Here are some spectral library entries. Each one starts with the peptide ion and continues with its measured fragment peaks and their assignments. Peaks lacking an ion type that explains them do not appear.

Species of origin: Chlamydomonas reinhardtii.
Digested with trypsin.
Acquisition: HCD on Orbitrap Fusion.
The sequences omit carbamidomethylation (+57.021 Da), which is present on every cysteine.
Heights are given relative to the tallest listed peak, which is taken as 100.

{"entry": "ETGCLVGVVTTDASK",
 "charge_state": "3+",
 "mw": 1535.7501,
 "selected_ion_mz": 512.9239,
 "peaks": [[129.102, 20, "y1-H2O"], [133.043, 11, "imm(C(cam))"], [147.113, 15, "y1"], [173.128, 6, "internal-VT-CO"], [201.123, 6, "internal-VT"], [213.160, 6, "internal-LV"], [216.134, 11, "y2-H2O"], [234.145, 11, "y2"], [288.119, 6, "b3"], [305.181, 19, "y3"], [331.142, 6, "internal-GCL"], [389.167, 8, "internal-TTDA"], [420.209, 18, "y4"], [430.138, 18, "b4-H2O"], [432.191, 6, "internal-TGCL"], [448.149, 11, "b4"], [521.256, 34, "y5"], [533.239, 10, "a5"], [543.223, 18, "b5-H2O"], [561.234, 18, "b5"], [622.304, 100, "y6"], [642.291, 8, "b6-H2O"], [699.313, 16, "b7-H2O"], [717.323, 17, "b7"], [721.372, 58, "y7"], [798.383, 6, "b8-H2O"], [816.392, 15, "b8"], [877.461, 28, "y9"]]}
Certainty: 99%

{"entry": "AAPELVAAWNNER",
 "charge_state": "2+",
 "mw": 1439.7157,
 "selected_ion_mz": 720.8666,
 "peaks": [[340.186, 42, "internal-PEL"], [510.292, 12, "internal-PELVA"], [649.827, 50, "y11++"], [718.326, 44, "y5"], [789.364, 33, "y6"], [860.399, 100, "y7"], [959.469, 39, "y8"], [1072.551, 25, "y9"]]}
Certainty: 99%

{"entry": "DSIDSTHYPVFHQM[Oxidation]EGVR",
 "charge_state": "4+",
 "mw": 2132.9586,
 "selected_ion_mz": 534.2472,
 "peaks": [[110.071, 21, "imm(H)"], [120.081, 13, "imm(F)"], [136.076, 14, "imm(Y)"], [175.071, 44, "a2"], [203.066, 19, "b2"], [436.706, 8, "y7++"], [478.241, 7, "y8-CH4SO++"], [505.910, 8, "y12+++"], [506.244, 12, "y12+++ isotope"], [510.240, 10, "y8++"], [510.741, 11, "y8++ isotope"], [543.288, 11, "y5-CH4SO"], [559.773, 8, "y9++"], [568.602, 23, "y14+++"], [576.302, 11, "y10-CH4SO++"], [606.946, 100, "y15+++"], [608.300, 41, "y10++"], [644.641, 36, "y16+++"], [671.346, 14, "y6-CH4SO"], [673.651, 10, "y17+++"], [689.833, 25, "y11++"], [690.334, 25, "y11++ isotope"], [735.345, 14, "y6"], [909.917, 7, "y15++"], [955.476, 8, "y8-CH4SO"], [1215.592, 9, "y10"]]}
Certainty: 99%